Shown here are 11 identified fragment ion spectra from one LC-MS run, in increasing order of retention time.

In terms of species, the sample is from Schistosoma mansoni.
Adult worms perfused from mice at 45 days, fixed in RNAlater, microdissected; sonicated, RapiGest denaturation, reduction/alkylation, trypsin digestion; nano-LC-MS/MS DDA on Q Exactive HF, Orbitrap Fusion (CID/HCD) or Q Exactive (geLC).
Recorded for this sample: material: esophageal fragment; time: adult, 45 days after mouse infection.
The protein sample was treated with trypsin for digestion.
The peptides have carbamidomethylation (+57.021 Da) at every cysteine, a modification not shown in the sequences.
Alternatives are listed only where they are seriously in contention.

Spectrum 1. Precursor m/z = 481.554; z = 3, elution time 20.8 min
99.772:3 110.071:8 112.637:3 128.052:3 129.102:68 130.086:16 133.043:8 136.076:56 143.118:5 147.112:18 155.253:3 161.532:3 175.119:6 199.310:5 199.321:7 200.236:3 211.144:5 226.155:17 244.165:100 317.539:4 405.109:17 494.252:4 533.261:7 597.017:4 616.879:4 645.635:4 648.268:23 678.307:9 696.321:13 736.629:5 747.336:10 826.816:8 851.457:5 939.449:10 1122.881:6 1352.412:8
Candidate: TKSDTYVCEDPK
Estimated probability: 90%
Assignments:
y2: 244.165
y1-H2O: 129.102
imm Y: 136.076
y5: 648.268
y1: 147.112
y2-H2O: 226.155
internal-CED: 405.109
y1-NH3: 130.086
b6: 696.321
y6: 747.336
b6-H2O: 678.307
imm C(cam): 133.043
b5: 533.261

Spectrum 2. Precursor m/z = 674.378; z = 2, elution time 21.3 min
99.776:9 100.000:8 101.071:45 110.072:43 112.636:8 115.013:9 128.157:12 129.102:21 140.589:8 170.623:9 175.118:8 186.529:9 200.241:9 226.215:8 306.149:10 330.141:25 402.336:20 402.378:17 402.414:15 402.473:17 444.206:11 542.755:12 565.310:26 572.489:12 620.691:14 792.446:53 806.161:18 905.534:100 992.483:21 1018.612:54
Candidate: SNQILARPPSHK
Estimated probability: 90%
Assignments:
y8: 905.534
y9: 1018.612
y7: 792.446
imm Q: 101.071
imm H: 110.072
y5: 565.310
b3: 330.141
y1-H2O: 129.102

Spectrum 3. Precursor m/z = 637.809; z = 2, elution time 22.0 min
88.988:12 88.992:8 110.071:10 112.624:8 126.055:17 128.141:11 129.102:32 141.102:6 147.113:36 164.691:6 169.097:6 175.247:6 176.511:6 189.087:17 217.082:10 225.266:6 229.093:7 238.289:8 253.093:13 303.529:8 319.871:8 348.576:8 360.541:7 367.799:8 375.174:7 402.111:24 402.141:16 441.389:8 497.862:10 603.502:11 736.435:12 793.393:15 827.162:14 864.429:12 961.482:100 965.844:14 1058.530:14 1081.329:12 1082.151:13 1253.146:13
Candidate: SEPPATTEESVK
Estimated probability: 90%
Assignments:
y9: 961.482
y1: 147.113
y1-H2O: 129.102
a2: 189.087
y7: 793.393
y10: 1058.530
y8: 864.429
b2: 217.082

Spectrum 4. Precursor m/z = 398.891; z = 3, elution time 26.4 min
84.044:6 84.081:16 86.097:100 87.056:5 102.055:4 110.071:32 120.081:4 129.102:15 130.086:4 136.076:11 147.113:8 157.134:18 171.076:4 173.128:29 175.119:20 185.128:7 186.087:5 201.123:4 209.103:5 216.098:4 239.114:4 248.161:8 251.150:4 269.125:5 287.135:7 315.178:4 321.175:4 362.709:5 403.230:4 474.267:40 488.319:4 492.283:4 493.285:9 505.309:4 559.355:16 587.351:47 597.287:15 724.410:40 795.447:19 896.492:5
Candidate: LANTAHIAVER
Estimated probability: 99%
Assignments:
imm L/I: 86.097
y5: 587.351
y4: 474.267
y6: 724.410
imm H: 110.071
y1: 175.119
y7: 795.447
a2: 157.134
b2: 185.128
y2-NH3: 287.135
imm E-H2O: 84.044
internal-AH: 209.103
internal-AN: 186.087
y8: 896.492
imm N: 87.056
y6++: 362.709
imm E: 102.055
y3: 403.230
internal-HI: 251.150
internal-NT: 216.098

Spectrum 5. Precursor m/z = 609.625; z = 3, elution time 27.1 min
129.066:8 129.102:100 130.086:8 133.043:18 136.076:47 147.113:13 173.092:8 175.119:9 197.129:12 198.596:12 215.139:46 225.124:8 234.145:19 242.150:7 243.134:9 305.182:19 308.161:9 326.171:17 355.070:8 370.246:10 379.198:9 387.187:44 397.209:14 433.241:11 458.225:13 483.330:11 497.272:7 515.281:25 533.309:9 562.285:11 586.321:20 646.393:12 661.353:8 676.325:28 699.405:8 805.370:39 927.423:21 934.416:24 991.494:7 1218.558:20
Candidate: IKGALYSCEENEQASK
Estimated probability: 99%
Assignments:
y1-H2O: 129.102
imm Y: 136.076
y7: 805.370
y6: 676.325
y8: 934.416
y2: 234.145
y3: 305.182
imm C(cam): 133.043
y1: 147.113
b6: 646.393
y4: 433.241
y5: 562.285
b5: 483.330
b4: 370.246
y1-NH3: 130.086
internal-GAL: 242.150

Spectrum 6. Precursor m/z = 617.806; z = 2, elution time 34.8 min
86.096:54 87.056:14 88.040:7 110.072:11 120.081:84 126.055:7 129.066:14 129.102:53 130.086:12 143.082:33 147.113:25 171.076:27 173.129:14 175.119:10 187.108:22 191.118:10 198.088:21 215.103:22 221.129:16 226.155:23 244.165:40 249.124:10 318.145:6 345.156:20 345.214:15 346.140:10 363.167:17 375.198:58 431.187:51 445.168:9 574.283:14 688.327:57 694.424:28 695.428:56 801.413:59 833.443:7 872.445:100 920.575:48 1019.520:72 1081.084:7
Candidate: NTFALNNDTPK
Estimated probability: 99%
Assignments:
y8: 872.445
imm F: 120.081
y9: 1019.520
y7: 801.413
y6: 688.327
imm L/I: 86.096
y1-H2O: 129.102
y2: 244.165
y1: 147.113
y2-H2O: 226.155
b2-H2O: 198.088
b3-H2O: 345.156
b3: 363.167
internal-TF-CO: 221.129
y3: 345.214
a1: 87.056
y5: 574.283
y1-NH3: 130.086
b3-NH3: 346.140
internal-TF: 249.124
internal-NNDT: 445.168
imm D: 88.040

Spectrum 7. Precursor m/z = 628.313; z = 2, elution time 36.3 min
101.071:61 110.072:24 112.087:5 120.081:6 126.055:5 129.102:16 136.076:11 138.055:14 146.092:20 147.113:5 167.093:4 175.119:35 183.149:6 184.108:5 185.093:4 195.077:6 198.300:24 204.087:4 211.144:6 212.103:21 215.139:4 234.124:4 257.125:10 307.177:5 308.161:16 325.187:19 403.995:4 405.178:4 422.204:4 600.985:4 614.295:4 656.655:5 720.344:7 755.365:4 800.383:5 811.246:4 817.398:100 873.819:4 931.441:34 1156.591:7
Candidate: NPLNPTNMAAGR
Estimated probability: 90%
Assignments:
y8: 817.398
y1: 175.119
y9: 931.441
b2: 212.103
b3: 325.187
b3-NH3: 308.161
y7: 720.344
internal-PL: 211.144
internal-PL-CO: 183.149
b2-NH3: 195.077
a2: 184.108
b3-H2O: 307.177
imm R-NH3: 112.087
b4-NH3: 422.204

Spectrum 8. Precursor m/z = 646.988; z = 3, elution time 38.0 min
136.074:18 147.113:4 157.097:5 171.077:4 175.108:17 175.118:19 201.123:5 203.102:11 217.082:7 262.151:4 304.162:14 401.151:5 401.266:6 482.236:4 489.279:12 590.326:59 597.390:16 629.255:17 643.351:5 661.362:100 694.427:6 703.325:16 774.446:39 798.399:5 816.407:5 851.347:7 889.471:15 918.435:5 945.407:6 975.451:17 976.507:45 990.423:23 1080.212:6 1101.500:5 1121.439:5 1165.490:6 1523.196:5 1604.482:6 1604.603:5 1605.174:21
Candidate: TTEKNELM(+15.99)SDIATNISR
Estimated probability: 99%
Assignments:
y6: 661.362
y5: 590.326
y9: 976.507
y7: 774.446
y1: 175.118
a2: 175.108
b6: 703.325
y8: 889.471
y4: 489.279
b2: 203.102
b10: 1165.490
b7: 816.407
b7-H2O: 798.399
b10-CH4SO: 1101.500
internal-IS: 201.123
y6-H2O: 643.351
y2: 262.151

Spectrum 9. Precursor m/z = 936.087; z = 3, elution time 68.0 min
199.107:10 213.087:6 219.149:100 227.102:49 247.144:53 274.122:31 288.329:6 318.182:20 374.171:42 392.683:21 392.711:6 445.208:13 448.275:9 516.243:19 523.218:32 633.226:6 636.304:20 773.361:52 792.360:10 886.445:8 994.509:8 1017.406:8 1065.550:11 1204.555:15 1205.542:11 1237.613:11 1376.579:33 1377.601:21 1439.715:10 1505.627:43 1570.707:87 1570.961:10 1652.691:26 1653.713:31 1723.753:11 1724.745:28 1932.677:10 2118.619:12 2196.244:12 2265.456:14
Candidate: FVASSFPEFAAFEGDCSALHICSEK
Estimated probability: 90%
Assignments:
a2: 219.149
b2: 247.144
y6: 773.361
internal-PE: 227.102
y13: 1505.627
internal-FPE: 374.171
y12: 1376.579
y4: 523.218
internal-IC: 274.122
y14: 1652.691
y5: 636.304
b3: 318.182
internal-PEFAA: 516.243
y10: 1204.555
internal-PEFA: 445.208
y15: 1723.753
internal-PE-CO: 199.107
y7: 886.445

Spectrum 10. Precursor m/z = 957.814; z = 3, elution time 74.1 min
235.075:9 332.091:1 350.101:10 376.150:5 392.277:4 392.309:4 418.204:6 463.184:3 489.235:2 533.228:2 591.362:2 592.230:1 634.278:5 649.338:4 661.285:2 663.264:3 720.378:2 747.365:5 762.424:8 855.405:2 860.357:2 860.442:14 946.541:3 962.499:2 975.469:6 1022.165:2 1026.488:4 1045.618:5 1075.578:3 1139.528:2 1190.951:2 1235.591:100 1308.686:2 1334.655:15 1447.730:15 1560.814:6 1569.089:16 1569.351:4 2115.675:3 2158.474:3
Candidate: M(+15.99)SDLEAIGGGVHQLLVPYDILTDNER
Estimated probability: 99%
Assignments:
y10: 1235.591
y12: 1447.730
y11: 1334.655
y7: 860.442
b3: 350.101
b2: 235.075
y13: 1560.814
y8: 975.469
y3: 418.204
y5: 634.278
y6: 747.365
internal-PYD: 376.150
b6: 663.264
b4: 463.184
internal-PYDI: 489.235
y4: 533.228
b3-H2O: 332.091
b5: 592.230

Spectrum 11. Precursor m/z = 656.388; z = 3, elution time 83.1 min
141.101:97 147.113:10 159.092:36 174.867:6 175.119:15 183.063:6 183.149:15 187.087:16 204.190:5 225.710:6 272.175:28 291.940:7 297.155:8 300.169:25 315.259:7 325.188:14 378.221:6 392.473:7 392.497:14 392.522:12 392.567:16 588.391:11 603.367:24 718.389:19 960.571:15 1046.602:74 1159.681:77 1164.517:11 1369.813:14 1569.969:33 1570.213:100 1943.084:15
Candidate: LWLANPILSLKDMALLR
Estimated probability: 90%
Assignments:
y10: 1159.681
y9: 1046.602
imm W: 159.092
a2: 272.175
b2: 300.169
y5: 603.367
y6: 718.389
y1: 175.119
y12: 1369.813
internal-NPI: 325.188